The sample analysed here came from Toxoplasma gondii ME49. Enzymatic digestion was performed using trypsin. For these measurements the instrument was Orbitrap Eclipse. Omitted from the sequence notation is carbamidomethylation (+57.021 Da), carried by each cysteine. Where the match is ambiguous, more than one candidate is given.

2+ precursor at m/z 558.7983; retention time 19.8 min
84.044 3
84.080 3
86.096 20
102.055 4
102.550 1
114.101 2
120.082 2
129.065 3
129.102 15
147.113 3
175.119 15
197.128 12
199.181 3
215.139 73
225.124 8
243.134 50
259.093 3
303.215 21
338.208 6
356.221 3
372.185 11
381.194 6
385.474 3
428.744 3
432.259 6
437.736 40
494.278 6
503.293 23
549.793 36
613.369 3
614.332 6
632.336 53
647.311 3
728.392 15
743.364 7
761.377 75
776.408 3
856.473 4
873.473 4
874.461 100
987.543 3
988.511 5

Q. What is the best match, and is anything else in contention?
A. EILEEAEKR, probability 0.99

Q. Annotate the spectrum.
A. 84.044 [imm E-18], 84.080 [imm K-17], 86.096 [imm L/I], 102.055 [a1], 175.119 [y1], 215.139 [a2], 225.124 [b2-18], 243.134 [b2], 259.093 [EE internal], 303.215 [y2], 338.208 [b3-18], 356.221 [b3], 372.185 [y6-18^2], 381.194 [y6^2], 432.259 [y3], 437.736 [y7^2], 494.278 [y8^2], 503.293 [y4], 549.793 [precursor-18^2], 614.332 [y5-18], 632.336 [y5], 743.364 [y6-18], 761.377 [y6], 874.461 [y7], 987.543 [y8]